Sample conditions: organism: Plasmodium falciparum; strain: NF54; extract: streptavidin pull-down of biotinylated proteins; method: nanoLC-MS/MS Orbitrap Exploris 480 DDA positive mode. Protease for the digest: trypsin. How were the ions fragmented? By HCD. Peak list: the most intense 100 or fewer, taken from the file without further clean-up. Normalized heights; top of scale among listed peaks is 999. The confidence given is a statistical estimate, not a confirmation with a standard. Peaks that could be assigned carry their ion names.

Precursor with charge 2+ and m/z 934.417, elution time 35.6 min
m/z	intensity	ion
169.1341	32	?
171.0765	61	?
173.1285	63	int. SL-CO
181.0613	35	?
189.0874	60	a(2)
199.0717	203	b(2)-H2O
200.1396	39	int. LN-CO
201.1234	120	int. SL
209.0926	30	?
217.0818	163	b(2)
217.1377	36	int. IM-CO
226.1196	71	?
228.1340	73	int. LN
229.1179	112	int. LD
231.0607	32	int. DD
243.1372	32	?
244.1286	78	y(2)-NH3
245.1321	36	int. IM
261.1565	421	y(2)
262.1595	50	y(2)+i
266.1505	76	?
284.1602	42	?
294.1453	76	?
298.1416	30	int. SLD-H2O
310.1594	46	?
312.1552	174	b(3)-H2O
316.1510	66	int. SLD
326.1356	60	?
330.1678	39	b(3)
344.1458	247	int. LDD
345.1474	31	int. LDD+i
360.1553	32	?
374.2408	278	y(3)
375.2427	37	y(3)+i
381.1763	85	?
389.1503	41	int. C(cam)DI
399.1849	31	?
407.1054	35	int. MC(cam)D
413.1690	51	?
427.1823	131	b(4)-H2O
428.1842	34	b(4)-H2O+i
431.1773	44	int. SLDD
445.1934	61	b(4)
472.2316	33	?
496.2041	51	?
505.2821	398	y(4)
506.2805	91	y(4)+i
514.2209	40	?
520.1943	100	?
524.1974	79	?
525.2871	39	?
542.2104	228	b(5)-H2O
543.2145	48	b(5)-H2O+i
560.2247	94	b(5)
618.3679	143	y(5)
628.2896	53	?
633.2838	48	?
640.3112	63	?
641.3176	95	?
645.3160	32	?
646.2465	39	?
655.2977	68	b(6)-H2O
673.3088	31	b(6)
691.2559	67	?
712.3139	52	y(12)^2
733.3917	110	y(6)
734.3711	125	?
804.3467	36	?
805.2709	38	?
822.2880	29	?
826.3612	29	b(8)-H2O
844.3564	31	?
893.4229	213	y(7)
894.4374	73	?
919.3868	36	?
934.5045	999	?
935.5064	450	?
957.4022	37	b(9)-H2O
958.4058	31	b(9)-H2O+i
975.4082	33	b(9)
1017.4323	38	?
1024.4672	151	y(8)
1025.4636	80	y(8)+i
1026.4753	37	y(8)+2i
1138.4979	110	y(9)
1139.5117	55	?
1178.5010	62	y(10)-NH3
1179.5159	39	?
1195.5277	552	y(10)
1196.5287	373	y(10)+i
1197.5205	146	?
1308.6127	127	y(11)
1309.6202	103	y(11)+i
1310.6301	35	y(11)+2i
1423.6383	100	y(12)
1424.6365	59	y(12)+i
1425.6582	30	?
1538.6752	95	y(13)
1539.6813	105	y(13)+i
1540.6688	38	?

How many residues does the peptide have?
Length: 16 residues.

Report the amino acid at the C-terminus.
Residue: lysine (K).

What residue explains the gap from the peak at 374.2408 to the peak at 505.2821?
The gap is 131.0413, which matches methionine (M), residue mass 131.0405.

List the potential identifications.
ESLDDLGNMC(cam)DIMLNK
Match probability: 99%

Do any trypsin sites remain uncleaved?
No missed cleavages.

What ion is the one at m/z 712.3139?
The signal at m/z 712.3139 is annotated y(12)^2: the last 12 residues (DLGNMCDIMLNK), charge 2+.

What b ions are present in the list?
b2, b3, b4, b5, b6 and b9.

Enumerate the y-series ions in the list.
y2, y3, y4, y5, y6, y7, y8, y9, y10, y11, y12 and y13.